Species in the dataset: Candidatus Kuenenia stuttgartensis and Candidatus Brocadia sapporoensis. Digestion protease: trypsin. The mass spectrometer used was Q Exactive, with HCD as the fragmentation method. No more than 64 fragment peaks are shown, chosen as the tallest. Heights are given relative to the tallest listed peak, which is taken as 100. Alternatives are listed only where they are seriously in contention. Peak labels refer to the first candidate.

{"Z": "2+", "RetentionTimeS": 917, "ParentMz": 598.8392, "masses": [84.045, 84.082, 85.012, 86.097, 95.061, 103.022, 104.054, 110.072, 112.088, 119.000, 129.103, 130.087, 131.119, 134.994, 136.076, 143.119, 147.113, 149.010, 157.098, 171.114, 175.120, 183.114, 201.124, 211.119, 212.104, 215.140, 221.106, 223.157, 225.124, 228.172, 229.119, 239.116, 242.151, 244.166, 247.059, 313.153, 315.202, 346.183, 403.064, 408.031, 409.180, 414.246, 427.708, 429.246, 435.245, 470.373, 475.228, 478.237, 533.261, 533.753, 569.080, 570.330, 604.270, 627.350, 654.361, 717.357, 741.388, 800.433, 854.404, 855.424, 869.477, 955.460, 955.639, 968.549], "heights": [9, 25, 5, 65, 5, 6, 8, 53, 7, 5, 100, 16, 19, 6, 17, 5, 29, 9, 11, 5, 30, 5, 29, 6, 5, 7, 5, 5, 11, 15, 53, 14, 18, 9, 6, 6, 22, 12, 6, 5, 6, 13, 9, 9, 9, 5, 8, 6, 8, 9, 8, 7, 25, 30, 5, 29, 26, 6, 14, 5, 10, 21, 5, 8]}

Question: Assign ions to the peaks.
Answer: 147.113 (y1+), 315.202 (y3+), 429.246 (y4+), 627.350 (y6+), 741.388 (y7+), 869.477 (y8+), 435.245 (y8++), 968.549 (y9+), 229.119 (b2+), 570.330 (b5+), 129.103 (y1-H2O+), 130.087 (y1-NH3+), 201.124 (a2+), 313.153 (internal NPT), 84.045 (imm E-H2O), 84.082 (imm K-NH3)

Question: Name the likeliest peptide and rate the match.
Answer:
* VEVKNPTNPAK [very high]
Another precursor seems to contribute: IQTHIEEGNR (2+, m/z 598.81): 175.120 (y1+), 242.151 (b2+), 346.183 (y3+), 475.228 (y4+), 604.270 (y5+), 717.357 (y6+), 955.460 (y8+)